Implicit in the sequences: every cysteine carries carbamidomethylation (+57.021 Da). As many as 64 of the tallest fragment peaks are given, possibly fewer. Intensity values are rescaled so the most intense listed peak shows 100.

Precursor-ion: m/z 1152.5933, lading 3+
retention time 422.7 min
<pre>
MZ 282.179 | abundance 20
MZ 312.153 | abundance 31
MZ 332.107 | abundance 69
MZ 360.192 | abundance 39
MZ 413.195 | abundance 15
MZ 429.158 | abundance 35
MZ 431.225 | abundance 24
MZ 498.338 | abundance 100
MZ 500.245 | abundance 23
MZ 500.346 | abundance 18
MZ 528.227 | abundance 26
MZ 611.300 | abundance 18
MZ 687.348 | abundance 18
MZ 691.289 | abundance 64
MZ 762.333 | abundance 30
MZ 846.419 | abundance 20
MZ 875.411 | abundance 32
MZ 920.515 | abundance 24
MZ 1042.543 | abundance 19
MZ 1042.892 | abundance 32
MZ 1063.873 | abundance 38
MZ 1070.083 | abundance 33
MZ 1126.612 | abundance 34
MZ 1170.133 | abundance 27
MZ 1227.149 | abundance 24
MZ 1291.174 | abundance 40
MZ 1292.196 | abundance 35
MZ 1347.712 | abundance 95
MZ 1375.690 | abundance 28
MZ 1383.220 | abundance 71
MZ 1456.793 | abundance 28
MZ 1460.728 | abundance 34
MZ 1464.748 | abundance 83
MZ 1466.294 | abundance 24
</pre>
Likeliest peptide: SEDPVYALENSIAIDTTYYLENQLSKPLLR, low
Precursor neutral mass: 3454.758 Da
Interpreted peaks:
mz,ion
312.153,internal-DPV
332.107,b3
360.192,internal-PVY
429.158,b4
431.225,internal-PVYA
498.338,y4
528.227,b5
691.289,b6
762.333,b7
875.411,b8
1291.174,y22++
1347.712,y23++
1383.220,y24++
1456.793,y12-NH3
1464.748,y25++

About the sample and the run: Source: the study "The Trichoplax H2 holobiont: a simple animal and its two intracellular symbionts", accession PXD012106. The sample was obtained from Trichoplax sp. H2. Recorded for this sample: material: whole animals. Enzyme used for proteolysis: trypsin. The peptide ions were fragmented by HCD; the mass spectrometer was Q Exactive.